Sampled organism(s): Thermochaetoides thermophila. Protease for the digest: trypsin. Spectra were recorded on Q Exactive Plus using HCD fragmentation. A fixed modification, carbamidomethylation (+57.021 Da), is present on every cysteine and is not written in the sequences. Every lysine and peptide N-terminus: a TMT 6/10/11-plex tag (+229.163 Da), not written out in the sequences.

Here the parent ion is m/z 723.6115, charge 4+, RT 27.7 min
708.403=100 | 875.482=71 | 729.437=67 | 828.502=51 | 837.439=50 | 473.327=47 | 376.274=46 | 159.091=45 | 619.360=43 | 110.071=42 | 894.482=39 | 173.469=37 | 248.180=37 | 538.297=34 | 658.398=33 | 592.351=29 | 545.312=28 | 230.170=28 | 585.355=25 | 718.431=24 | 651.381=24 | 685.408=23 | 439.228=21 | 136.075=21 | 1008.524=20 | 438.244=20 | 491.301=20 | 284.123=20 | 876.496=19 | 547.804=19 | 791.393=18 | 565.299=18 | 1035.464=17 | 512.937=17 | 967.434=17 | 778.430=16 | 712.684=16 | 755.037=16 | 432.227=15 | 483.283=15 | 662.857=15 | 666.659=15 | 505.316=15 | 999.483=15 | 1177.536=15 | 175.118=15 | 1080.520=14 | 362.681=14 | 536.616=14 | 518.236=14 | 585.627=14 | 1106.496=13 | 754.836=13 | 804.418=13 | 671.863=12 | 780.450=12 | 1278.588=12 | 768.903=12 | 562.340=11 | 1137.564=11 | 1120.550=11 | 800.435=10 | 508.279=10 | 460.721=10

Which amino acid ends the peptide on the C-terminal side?
Arginine, i.e. R.

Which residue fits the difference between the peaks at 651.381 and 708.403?
Gap: 57.022 | Match: glycine (G) | Residue mass: 57.021

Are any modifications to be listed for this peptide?
Yes, it has oxidation on M14.

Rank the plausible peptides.
SDILAVHEFTHGAM[+15.9949]ENWGLVTYR
Reliability: 99%

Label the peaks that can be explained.
110.071	H immonium
136.075	Y immonium
159.091	W immonium
175.118	y1
230.170	tag ion
432.227	b2
439.228	y3
483.283	b7++
512.937	b12+++
536.616	b13+++
538.297	y4
545.312	b3
547.804	b8++
585.627	b14+++
651.381	y5
658.398	b4
662.857	b10-H2O++
666.659	b16+++
671.863	b10++
708.403	y6
729.437	b5
768.903	b12++
804.418	b13++
828.502	b6
894.482	y7
999.483	b16++
1008.524	y8
1137.564	y9

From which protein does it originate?
Aminopeptidase (CTHT_0020550, G0S3C8, Chaetomium thermophilum), residues 271 to 293.

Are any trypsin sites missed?
Missed cleavages: none.

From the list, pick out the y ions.
y1, y3, y4, y5, y6, y7, y8 and y9.